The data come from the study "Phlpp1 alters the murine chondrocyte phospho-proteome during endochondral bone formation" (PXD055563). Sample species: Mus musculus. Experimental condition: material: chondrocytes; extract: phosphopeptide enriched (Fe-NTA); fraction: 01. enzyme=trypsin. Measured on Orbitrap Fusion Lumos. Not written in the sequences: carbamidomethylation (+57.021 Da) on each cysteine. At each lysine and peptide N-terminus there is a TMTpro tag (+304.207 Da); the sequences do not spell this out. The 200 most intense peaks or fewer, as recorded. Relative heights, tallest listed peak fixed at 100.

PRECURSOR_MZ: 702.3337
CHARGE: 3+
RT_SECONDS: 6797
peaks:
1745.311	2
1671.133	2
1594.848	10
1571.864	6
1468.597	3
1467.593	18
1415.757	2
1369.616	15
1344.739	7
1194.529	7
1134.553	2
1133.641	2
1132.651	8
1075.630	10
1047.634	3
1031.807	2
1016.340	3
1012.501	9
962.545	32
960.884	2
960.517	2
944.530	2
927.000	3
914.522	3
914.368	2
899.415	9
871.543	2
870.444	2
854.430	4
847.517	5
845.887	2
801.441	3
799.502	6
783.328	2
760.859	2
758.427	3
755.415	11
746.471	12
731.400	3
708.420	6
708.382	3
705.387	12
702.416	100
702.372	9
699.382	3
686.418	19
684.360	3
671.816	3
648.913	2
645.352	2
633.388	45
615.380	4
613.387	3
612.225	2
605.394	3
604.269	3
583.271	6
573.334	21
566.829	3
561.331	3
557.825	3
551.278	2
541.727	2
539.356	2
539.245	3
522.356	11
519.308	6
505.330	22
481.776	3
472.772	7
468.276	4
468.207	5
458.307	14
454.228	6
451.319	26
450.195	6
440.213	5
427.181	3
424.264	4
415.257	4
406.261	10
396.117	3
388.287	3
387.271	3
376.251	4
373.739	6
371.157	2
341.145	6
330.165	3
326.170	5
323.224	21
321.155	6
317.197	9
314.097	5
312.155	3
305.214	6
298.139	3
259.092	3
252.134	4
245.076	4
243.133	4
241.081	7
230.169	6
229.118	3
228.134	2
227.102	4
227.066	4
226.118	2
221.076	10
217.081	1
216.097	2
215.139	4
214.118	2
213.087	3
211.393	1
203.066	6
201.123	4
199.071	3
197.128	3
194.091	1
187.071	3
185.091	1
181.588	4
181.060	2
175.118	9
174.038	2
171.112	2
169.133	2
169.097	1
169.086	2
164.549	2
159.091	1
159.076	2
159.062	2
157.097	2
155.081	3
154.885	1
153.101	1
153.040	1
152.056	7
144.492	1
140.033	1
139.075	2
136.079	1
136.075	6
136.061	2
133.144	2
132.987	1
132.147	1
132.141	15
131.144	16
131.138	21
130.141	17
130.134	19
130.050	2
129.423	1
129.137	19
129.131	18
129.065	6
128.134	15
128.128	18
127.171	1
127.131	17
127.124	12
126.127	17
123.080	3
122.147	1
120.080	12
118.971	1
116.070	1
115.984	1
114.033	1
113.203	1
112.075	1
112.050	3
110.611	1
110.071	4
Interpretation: TVQLTDLGVS(+79.97)DLEEDS, high, 98%
Modified residues: phosphorylation on S10
Formula: C79[13C]7H143N18[15N]2O38P
Calculated mass: 2103.9785 Da
Mass error: +0.4 ppm
Protein: ATP-dependent RNA helicase DDX55 (Ddx55, Q6ZPL9)
Taxon: Mus musculus
Peak annotations: 126.127 = tag reporter, 127.124 = tag reporter, 127.131 = tag reporter, 128.128 = tag reporter, 128.134 = tag reporter, 129.131 = tag reporter, 129.137 = tag reporter, 130.134 = tag reporter, 130.141 = tag reporter, 131.138 = tag reporter, 131.144 = tag reporter, 132.141 = tag reporter, 132.147 = tag reporter, 133.144 = tag reporter, 203.066 = y2-H2O, 221.076 = y2, 305.214 = cleaved tag, 312.155 = internal-LTD-H2O, 330.165 = internal-LTD, 396.117 = internal-S(+79.97)DL, 406.261 = b1, 505.330 = b2, 605.394 = a3, 615.380 = b3-H2O, 633.388 = b3, 746.471 = b4, 847.517 = b5, 944.530 = b6-H2O, 962.545 = b6, 1047.634 = a7, 1075.630 = b7, 1132.651 = b8, 1415.757 = b11-H3PO4